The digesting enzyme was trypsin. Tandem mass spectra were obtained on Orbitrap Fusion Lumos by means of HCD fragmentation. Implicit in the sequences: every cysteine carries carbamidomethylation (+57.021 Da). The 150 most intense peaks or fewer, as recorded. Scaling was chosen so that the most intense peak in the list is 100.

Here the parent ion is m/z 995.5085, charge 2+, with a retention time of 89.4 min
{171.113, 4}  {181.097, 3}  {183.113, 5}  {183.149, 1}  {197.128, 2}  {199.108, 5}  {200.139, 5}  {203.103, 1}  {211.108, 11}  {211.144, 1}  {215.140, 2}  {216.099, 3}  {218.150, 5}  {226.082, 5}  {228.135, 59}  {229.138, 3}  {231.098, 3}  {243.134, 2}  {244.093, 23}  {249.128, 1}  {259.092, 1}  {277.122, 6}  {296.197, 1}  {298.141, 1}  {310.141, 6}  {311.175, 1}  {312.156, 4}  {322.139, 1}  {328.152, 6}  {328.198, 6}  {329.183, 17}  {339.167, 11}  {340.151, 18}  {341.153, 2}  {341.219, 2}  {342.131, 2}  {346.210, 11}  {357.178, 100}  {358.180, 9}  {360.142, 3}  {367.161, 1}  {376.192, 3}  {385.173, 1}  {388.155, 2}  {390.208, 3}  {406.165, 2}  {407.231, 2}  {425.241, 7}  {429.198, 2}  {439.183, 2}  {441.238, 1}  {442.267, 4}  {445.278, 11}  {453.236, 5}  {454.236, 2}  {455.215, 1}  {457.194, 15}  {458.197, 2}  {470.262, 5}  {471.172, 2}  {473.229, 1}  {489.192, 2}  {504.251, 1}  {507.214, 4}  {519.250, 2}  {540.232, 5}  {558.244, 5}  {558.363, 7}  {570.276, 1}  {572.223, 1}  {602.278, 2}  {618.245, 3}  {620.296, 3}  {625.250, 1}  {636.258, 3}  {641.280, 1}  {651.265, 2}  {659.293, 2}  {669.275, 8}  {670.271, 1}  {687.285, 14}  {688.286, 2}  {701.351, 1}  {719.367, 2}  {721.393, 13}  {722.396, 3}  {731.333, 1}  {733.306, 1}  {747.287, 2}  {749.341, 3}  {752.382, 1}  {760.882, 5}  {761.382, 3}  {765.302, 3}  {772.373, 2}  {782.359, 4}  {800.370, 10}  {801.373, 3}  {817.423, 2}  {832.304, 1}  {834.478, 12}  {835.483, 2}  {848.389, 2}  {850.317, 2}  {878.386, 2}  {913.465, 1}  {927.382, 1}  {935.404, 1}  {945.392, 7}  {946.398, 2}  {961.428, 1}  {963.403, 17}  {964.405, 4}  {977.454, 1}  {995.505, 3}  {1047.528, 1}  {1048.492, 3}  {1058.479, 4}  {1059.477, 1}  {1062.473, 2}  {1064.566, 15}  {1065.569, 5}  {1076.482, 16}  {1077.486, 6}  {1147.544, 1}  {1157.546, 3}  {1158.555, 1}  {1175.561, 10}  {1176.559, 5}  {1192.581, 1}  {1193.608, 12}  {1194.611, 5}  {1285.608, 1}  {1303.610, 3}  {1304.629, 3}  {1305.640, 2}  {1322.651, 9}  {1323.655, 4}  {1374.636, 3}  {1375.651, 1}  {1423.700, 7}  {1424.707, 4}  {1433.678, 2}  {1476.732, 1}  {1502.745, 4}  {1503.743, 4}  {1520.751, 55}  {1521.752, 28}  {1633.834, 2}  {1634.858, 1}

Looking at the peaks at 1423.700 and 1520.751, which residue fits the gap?
Taking the difference yields 97.051, in agreement with proline (P), residue mass 97.053.

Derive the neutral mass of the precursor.
1989.002 Da; that is (m/z − 1.00728) times 2.

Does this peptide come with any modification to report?
Yes, specifically dioxidation on M12.

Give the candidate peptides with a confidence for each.
#1 INELPTEETEIM(+31.99)IVQAK	90%

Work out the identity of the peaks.
218.150,y2
346.210,y3
445.278,y4
558.363,y5
721.393,y6
834.478,y7
1064.566,y9
1193.608,y10
1322.651,y11
1423.700,y12
1520.751,y13
760.882,y13^2
1633.834,y14
817.423,y14^2
228.135,b2
357.178,b3
470.262,b4
328.198,y3-H2O
1502.745,y13-H2O
211.108,b2-NH3
339.167,b3-H2O
340.151,b3-NH3
453.236,b4-NH3
200.139,a2
329.183,a3
442.267,a4
995.505,precursor^2
171.113,int(PT-CO)
181.097,int(PT-H2O)
183.149,int(LP-CO)
199.108,int(PT)
203.103,int(TE-CO)
211.144,int(LP)
215.140,int(EL-CO)
216.099,int(NE-CO)
226.082,int(NE-H2O)
231.098,int(TE)
243.134,int(EL)
244.093,int(NE)
249.128,int(IM(+31.99)-CO)
259.092,int(EE)
277.122,int(IM(+31.99))
310.141,int(PTE-H2O)
328.152,int(PTE)
341.219,int(IVQ)
342.131,int(TEE-H2O)
360.142,int(TEE)
376.192,int(M(+31.99)IV)
388.155,int(EIM(+31.99)-H2O)
390.208,int(IM(+31.99)I)
406.165,int(EIM(+31.99))
441.238,int(ELPT)
457.194,int(PTEE)
504.251,int(M(+31.99)IVQ)
507.214,int(TEIM(+31.99))
519.250,int(EIM(+31.99)I)
558.244,int(PTEET)
687.285,int(PTEETE)
229.138,b2 iso1
341.153,b3-NH3 iso1
358.180,b3 iso1
454.236,b4-NH3 iso1
458.197,int(PTEE) iso1
688.286,int(PTEETE) iso1
722.396,y6 iso1
761.382,y13^2 iso1
835.483,y7 iso1
1065.569,y9 iso1
1194.611,y10 iso1
1323.655,y11 iso1
1424.707,y12 iso1
1503.743,y13-H2O iso1
1521.752,y13 iso1

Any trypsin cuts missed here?
None were missed.

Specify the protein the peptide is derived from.
Bromodomain-containing protein 4 (BRD4, O60885), residues 161 to 177.

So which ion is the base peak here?
The m/z 357.178 peak is b3, meaning the first 3 residues (INE), charge 1+.

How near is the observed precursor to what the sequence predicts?
The theoretical value, m/z 995.5061, yields a relative error of +2.4 ppm.